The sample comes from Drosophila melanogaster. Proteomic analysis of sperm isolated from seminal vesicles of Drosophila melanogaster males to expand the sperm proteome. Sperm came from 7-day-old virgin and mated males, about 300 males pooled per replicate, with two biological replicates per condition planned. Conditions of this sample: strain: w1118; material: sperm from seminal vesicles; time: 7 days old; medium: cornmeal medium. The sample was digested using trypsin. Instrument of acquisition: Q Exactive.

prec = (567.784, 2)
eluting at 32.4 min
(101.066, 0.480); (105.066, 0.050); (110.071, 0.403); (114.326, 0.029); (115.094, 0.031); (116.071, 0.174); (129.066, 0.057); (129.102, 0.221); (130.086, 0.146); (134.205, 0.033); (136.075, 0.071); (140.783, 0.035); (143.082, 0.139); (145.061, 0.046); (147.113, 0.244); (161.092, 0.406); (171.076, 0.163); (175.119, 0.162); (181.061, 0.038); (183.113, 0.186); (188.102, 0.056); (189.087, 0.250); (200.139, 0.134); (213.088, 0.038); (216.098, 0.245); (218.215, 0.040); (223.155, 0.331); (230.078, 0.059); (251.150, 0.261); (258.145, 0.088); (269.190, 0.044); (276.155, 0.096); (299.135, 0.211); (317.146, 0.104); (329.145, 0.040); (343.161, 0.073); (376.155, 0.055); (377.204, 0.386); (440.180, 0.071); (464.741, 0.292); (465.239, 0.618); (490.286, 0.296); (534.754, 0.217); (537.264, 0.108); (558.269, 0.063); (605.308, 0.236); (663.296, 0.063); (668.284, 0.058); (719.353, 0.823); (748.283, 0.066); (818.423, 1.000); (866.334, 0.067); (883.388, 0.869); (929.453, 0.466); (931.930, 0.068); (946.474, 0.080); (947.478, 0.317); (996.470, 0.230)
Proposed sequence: TSQVNDLTEK [near certain, 99%]
Elemental formula: C46H79N13O20
Calculated mass: 1133.5564 Da
Share of listed intensity explained: 57%
Backbone bonds with an ion: 8 of 9
Taxon: Drosophila melanogaster
Observed mass: 1133.553 Da
Peak labels: 129.102 y1-H2O, 130.086 y1-NH3, 147.113 y1, 161.092 a2, 171.076 b2-H2O, 188.102 internal SQ-CO, 189.087 b2, 216.098 internal SQ, 230.078 internal ND, 258.145 y2-H2O, 276.155 y2, 299.135 b3-H2O, 317.146 b3, 329.145 internal VND, 343.161 internal NDL, 377.204 y3, 464.741 y8-H2O^2+, 465.239 y8-NH3^2+, 490.286 y4, 605.308 y5, 719.353 y6, 818.423 y7, 929.453 y8-NH3, 946.474 y8